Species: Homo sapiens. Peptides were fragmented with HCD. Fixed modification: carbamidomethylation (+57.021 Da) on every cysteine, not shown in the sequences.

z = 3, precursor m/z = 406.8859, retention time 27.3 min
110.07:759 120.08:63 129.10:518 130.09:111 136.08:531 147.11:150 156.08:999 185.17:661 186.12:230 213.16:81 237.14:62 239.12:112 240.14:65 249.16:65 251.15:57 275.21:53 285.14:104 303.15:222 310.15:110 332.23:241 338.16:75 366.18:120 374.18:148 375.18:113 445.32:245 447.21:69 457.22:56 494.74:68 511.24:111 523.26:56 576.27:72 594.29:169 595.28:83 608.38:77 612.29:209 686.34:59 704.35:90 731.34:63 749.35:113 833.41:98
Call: VLGTVHTHAFH
Confidence: 99%
Elemental formula: C56H83N17O14 | Mass error: +4.4 ppm | Explained intensity: 61% | Backbone bonds with an ion: 7 of 10 | Protein's organism: Homo sapiens | Precursor neutral mass: 1217.636 Da | Order not shown by the fragments: V1-L2, G3-V5
Peak identities: y1+ = 156.08 | y2+ = 303.15 | y3+ = 374.18 | y4+ = 511.24 | y5+ = 612.29 | y6+ = 749.35 | y6++ = 375.18 | b2+ = 213.16 | y2-H2O+ = 285.14 | y5-H2O+ = 594.29 | y6-H2O+ = 731.34 | y6-H2O++ = 366.18 | y9-H2O++ = 494.74 | a2+ = 185.17 | internal-VH = 237.14 | internal-HT = 239.12 | internal-THA = 310.15 | internal-HTHA = 447.21 | internal-THAF = 457.22 | immonium H = 110.07 | immonium F = 120.08